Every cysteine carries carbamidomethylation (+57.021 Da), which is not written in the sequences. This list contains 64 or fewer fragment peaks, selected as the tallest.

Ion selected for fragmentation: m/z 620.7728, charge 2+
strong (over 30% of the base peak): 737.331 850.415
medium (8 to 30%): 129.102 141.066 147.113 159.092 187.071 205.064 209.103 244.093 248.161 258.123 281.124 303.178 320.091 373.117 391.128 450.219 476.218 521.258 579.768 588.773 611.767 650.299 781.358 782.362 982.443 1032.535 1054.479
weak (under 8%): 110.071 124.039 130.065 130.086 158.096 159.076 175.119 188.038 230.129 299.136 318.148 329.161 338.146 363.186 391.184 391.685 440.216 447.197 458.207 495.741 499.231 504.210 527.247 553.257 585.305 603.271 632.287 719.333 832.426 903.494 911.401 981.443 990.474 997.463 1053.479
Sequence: ADGM[Oxidation]ISEASDTK (99%)
Mods: oxidation on M4 | Molecular formula: C48H81N13O23S | Monoisotopic mass: 1239.5289 Da | Error: +1.7 ppm | Share of listed intensity explained: 61% | Bonds covered: 10 of 11 | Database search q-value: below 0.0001 | Measured neutral mass: 1239.531 Da | Residues the ladder does not order: A1-D2
Peak labels: 129.102 [y1-H2O+] | 130.086 [y1-NH3+] | 147.113 [y1+] | 159.076 [a2+] | 187.071 [b2+] | 205.064 [int(GM[Oxidation])] | 244.093 [b3+] | 248.161 [y2+] | 318.148 [int(GM[Oxidation]I)] | 320.091 [int(DGM[Oxidation])] | 363.186 [y3+] | 373.117 [b4-H2O+] | 391.128 [b4+] | 440.216 [b5-CH4SO+] | 450.219 [y4+] | 476.218 [a5+] | 499.231 [y9++] | 504.210 [b5+] | 521.258 [y5+] | 527.247 [b6-CH4SO+] | 588.773 [parent-CH4SO++] | 611.767 [parent-H2O++] | 632.287 [y6-H2O+] | 650.299 [y6+] | 737.331 [y7+] | 850.415 [y8+] | 990.474 [y10-CH4SO+] | 1054.479 [y10+]
Probably co-isolated: WAAEPEHDQR (2+), giving 175.119 [y1+] | 258.123 [b2+] | 303.178 [y2+] | 329.161 [b3+] | 458.207 [b4+] | 781.358 [y6+] | 981.443 [y8+]

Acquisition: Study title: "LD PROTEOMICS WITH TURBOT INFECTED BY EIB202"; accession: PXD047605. Sampled organism(s): Scophthalmus maximus. Sample details: material: liver lipid droplets; time: 48 hours post-injection; treatment: PBS injection (control). Protease: trypsin. Which instrument and fragmentation? Q Exactive HF and HCD.